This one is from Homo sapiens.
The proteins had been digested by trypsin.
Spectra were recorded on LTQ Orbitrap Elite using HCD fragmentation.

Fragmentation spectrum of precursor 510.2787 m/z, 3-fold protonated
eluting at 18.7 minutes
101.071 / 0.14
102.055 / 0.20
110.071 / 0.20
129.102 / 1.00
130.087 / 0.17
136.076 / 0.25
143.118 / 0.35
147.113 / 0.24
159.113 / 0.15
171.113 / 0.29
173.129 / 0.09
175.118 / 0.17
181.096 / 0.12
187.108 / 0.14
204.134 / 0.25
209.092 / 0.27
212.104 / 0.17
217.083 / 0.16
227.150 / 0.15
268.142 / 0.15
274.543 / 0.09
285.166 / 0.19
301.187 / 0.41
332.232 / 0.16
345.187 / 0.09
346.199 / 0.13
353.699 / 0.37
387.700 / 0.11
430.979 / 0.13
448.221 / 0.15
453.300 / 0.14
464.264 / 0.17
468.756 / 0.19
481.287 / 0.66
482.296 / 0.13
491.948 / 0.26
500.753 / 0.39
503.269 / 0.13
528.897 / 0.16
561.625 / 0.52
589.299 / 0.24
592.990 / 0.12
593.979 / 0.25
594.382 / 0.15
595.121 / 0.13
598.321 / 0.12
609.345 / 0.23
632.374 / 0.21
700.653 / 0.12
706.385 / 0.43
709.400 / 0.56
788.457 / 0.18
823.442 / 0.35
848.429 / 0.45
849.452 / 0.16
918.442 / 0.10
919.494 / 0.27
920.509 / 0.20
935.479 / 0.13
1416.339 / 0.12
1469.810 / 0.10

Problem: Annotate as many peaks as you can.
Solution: 147.11 y1 +K; 204.13 y2 +G; 332.23 y3 +K; 609.35 y5 +NY; 706.39 y6 +P; 353.70 y6 2+; 285.17 b2 +QR; 481.29 b4 +PV; 594.38 b5 +I; 709.40 b6 +D; 823.44 b7 +N; 920.51 b8 +P; 129.10 y1-H2O; 130.09 y1-NH3; 187.11 y2-NH3; 345.19 y6-NH3 2+; 918.44 y8-NH3; 268.14 b2-NH3; 464.26 b4-NH3; 346.20 b6-H2O 2+; 101.07 a1; 136.08 Y immonium

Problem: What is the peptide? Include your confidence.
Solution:
- QRPVIDNPNYKGK (confidence 99%)

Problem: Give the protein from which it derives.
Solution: Calnexin (CANX, P27824), residues 370 to 382.

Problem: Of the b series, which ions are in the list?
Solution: b2, b4, b5, b6, b7 and b8.